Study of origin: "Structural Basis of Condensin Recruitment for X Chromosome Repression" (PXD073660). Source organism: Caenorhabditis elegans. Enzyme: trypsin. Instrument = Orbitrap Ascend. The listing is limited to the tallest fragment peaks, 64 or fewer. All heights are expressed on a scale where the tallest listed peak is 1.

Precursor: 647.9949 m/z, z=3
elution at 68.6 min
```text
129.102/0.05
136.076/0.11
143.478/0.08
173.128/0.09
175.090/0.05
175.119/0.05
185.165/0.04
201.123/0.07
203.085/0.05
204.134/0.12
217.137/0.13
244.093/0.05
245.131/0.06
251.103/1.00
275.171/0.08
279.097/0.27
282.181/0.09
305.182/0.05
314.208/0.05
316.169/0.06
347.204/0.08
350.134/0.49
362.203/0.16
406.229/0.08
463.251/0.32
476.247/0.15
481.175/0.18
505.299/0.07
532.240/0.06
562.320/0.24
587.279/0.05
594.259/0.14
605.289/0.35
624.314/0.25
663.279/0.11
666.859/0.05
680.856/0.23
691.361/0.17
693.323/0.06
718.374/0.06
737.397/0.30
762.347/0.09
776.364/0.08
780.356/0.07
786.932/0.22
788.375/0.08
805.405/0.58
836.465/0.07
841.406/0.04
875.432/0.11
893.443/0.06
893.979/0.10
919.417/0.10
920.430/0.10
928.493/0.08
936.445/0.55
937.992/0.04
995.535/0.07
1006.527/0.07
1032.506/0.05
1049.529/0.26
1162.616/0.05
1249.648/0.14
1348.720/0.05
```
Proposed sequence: unknown
Precursor neutral mass: 1940.963 Da